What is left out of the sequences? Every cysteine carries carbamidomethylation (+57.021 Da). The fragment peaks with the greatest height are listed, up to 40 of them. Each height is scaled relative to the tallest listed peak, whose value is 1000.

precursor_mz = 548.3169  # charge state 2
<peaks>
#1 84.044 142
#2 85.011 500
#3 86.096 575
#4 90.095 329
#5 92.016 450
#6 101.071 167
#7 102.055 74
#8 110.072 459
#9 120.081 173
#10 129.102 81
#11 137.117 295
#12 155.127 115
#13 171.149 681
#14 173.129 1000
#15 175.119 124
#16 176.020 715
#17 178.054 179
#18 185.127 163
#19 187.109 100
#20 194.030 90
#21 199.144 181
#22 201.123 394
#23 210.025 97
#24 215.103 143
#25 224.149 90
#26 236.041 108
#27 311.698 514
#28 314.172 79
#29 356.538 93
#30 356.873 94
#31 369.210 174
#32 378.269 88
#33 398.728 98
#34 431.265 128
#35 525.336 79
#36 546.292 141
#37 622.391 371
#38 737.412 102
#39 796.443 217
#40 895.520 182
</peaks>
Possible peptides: {"TVVNK(+8)DVFR(+10)": "99%"}
Elemental formula: C36[13C]12H80N8[15N]6O14
Monoisotopic mass: 1094.6203 Da
Bonds covered: 5 of 8
Protein's organism: Homo sapiens
Residues whose order the peaks leave open: T1-V2, N4-K5, V7-F8
Fragment assignments:
<peaks>
#1 84.044 142 n/a
#2 85.011 500 n/a
#3 86.096 575 n/a
#4 90.095 329 n/a
#5 92.016 450 n/a
#6 101.071 167 n/a
#7 102.055 74 n/a
#8 110.072 459 n/a
#9 120.081 173 imm(F)
#10 129.102 81 n/a
#11 137.117 295 n/a
#12 155.127 115 n/a
#13 171.149 681 n/a
#14 173.129 1000 a2
#15 175.119 124 n/a
#16 176.020 715 n/a
#17 178.054 179 n/a
#18 185.127 163 y1
#19 187.109 100 n/a
#20 194.030 90 n/a
#21 199.144 181 n/a
#22 201.123 394 b2
#23 210.025 97 n/a
#24 215.103 143 n/a
#25 224.149 90 n/a
#26 236.041 108 n/a
#27 311.698 514 n/a
#28 314.172 79 n/a
#29 356.538 93 n/a
#30 356.873 94 n/a
#31 369.210 174 n/a
#32 378.269 88 n/a
#33 398.728 98 y6 2+
#34 431.265 128 y3
#35 525.336 79 n/a
#36 546.292 141 y4
#37 622.391 371 n/a
#38 737.412 102 n/a
#39 796.443 217 y6
#40 895.520 182 y7
</peaks>

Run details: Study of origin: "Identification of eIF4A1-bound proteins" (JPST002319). Organism(s): Homo sapiens. The study identifies proteins bound to the translation initiation factor eIF4A1 in HEK293 cells. Lysates from unlabelled naive cells and heavy-labelled cells expressing SBP-tagged eIF4A1 were subjected to streptavidin pulldown and pooled for a single SILAC LC-MS/MS analysis. SILAC labelling (light naive, heavy SBP-eIF4A1); streptavidin pulldown from lysates; pulldowns pooled; LC-MS/MS on Q Exactive. The sample: strain: HEK293; material: cells; extract: streptavidin pulldown; silac mix: light naive cells vs heavy SBP-tagged eIF4A1-expressing cells. Digestion was done with trypsin. Spectra were acquired on Q Exactive.